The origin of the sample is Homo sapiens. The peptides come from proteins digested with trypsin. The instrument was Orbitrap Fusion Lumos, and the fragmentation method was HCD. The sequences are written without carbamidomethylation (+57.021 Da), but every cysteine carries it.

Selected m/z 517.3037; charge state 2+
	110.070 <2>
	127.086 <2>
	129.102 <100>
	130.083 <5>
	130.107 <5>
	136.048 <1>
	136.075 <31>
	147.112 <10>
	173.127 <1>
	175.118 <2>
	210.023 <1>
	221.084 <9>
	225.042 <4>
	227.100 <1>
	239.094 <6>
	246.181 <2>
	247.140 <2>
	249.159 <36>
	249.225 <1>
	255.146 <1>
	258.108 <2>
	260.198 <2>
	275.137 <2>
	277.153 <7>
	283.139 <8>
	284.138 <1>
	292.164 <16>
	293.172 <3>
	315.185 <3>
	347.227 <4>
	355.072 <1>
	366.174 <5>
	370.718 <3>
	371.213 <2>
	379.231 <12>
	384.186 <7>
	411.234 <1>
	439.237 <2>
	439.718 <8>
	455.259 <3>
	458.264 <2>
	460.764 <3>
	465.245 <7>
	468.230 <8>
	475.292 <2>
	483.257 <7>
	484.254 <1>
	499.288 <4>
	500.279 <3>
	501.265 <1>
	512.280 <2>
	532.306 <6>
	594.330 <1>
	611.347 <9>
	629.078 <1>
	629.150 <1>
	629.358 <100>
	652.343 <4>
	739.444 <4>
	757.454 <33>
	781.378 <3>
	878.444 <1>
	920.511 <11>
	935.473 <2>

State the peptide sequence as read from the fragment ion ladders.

The uncharged mass of the precursor at m/z 517.3037 (2+) is 1032.593 Da.

In the y series, reading runs from the C-terminus and begins at water plus a proton (19.018):
y1 147.112: +128.094 = K
y2 246.181: +99.069 = V
y3 347.227: +101.046 = T
y4 475.292: +128.065 = Q
y5 532.306: +57.014 = G
y6 629.358: +97.052 = P
y7 757.454: +128.096 = K
y8 920.511: +163.057 = Y
From the last y ion to the intact peptide (MH+): 113.09 = L/I

Match = IYKPGQTVK, mass (calc.) = 1032.597 Da. Note that the steps do not separate L from I.

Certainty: 99%
Ion assignments: 129.10 y1-H2O; 130.11 y1-H2O M+1; 136.08 imm Y; 147.11 y1; 246.18 y2; 249.16 a2; 277.15 b2; 283.14 int. PGQ; 292.16 int. YK; 315.19 y6²⁺; 347.23 y3; 370.72 y7-NH3²⁺; 379.23 y7²⁺; 384.19 int. PGQT; 411.23 int. KPGQ; 458.26 y4-NH3; 460.76 y8²⁺; 475.29 y4; 483.26 int. PGQTV; 532.31 y5; 611.35 y6-H2O; 629.36 y6; 739.44 y7-H2O; 757.45 y7; 920.51 y8